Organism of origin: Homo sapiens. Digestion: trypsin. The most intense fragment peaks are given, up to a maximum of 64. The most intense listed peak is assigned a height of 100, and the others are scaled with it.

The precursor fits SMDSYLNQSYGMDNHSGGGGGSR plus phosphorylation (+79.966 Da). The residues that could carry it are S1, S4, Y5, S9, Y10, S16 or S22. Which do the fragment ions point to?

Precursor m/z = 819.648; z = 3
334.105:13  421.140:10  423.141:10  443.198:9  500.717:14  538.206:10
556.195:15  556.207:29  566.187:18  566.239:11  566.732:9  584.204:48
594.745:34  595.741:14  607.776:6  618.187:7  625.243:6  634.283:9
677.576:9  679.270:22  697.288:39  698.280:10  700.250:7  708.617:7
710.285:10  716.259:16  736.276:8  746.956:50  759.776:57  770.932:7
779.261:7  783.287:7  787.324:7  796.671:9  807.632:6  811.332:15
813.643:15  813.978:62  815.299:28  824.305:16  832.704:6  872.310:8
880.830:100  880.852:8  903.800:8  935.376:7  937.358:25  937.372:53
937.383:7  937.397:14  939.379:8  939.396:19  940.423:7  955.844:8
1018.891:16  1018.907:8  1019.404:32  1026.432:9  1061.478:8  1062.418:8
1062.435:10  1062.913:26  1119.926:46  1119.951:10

The modified site is Y10, giving SMDSYLNQSY[Phospho]GMDNHSGGGGGSR. The fragment evidence, y14^2+ at 716.259 and b9 at 1026.432, agrees with Y10 but not with S9. The ion evidence from y15^2+ at 759.776, y17^2+ at 880.830 and y18^2+ at 937.372 matches a modified Y10 and not a modification on Y5. Y10, not S4, is consistent with y15^2+ at 759.776, y17^2+ at 880.830 and y18^2+ at 937.372.

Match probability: 0.99
Labelled peaks: y8 634.283, y10^2+ +NH 443.198, y11^2+ +D 500.717, y12^2+ +M 566.239, y13^2+ +G 594.745, y14^2+ +Y[Phospho] 716.259, y15^2+ +S 759.776, y17^2+ +NQ 880.830, y18^2+ +L 937.372, y19^2+ +Y 1018.907, y20^2+ +S 1062.418, y20^3+ 708.617, y21^2+ +D 1119.926, y21^3+ 746.956, b3 +SMD 334.105, b4 +S 421.140, b5 +Y 584.204, b6 +L 697.288, b7 +N 811.332, b8 +Q 939.396, b9 +S 1026.432, b16^2+ 955.844, y16-17^2+ 815.299, y17-17^2+ 872.310, b5-18 566.187, b6-18 679.270, b15-17^2+ 903.800, a5 556.207, parent-18^3+ 813.643, parent-17^3+ 813.978